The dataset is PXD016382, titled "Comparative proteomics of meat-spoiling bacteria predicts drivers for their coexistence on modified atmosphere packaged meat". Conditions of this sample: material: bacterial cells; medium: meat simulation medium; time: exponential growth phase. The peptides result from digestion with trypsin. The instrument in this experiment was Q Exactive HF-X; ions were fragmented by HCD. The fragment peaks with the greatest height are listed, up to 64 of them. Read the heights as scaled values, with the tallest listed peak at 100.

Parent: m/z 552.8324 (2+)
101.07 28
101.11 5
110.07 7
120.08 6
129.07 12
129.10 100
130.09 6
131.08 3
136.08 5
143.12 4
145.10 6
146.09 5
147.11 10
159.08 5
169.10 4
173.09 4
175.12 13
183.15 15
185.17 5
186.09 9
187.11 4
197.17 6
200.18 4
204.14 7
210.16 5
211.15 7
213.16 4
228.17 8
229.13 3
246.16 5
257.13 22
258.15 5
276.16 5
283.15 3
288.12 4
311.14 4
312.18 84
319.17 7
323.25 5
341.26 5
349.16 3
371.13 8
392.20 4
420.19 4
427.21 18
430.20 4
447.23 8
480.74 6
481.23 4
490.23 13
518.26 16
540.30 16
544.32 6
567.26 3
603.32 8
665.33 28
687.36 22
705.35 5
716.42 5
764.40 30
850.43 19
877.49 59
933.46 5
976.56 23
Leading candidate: KVIVFAQGDK (confidence 99%)
Mods: none; Chemical formula: C51H85N13O14; Calculated mass: 1103.6339 Da; Matched intensity: 51%; Precursor neutral mass: 1103.650 Da; Order not shown by the fragments: G8-D9
Ion assignments: 101.07 Imm-Q | 101.11 a1 | 120.08 Imm-F | 129.10 y1-H2O | 130.09 y1-NH3 | 147.11 y1 | 200.18 a2 | 210.16 b2-H2O | 211.15 b2-NH3 | 228.17 b2 | 257.13 internal AQG | 319.17 y3 | 323.25 b3-H2O | 341.26 b3 | 430.20 y4-NH3 | 447.23 y4 | 518.26 y5 | 544.32 precursor-NH3^2+ | 665.33 y6 | 764.40 y7 | 877.49 y8 | 976.56 y9